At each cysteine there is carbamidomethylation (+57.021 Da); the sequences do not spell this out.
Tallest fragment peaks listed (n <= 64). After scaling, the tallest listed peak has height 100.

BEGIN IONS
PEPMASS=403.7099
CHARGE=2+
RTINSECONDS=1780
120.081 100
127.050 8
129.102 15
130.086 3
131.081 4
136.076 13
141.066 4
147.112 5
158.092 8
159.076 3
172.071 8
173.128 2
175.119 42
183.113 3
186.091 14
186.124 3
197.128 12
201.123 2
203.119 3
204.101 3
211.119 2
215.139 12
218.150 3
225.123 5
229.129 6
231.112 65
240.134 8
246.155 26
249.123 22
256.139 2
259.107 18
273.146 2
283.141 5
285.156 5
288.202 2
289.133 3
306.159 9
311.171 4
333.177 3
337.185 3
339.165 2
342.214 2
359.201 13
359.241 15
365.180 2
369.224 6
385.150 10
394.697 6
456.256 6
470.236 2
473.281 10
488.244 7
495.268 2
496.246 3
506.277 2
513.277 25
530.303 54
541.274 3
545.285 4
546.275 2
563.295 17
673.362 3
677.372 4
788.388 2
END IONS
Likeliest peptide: EFGNLAR
How sure: 0.99
Not ruled out: none
Modified residues: none | Molecular formula: C35H55N11O11 | Error: -3.7 ppm | Intensity explained: 53% | Cleavages seen: 6 of 6 | Neutral mass: 805.405 Da
Fragment matches: y1 (175.12), y2 (246.16), y3 (359.24), y4 (473.28), y5 (530.30), y6 (677.37), y1-NH3 (158.09), y2-NH3 (229.13), y3-NH3 (342.21), y4-NH3 (456.26), y5-NH3 (513.28), b2-H2O (259.11), a2 (249.12), GN internal (172.07), GNL internal (285.16), imm(F) (120.08)

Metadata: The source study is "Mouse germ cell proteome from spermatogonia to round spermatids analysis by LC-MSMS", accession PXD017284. The sample is from Mus musculus. Sample details: material: male germ cells; time: round spermatids; fraction: fraction 1. Protein digestion was performed with trypsin. Fragmentation by HCD; spectra measured on Q Exactive HF.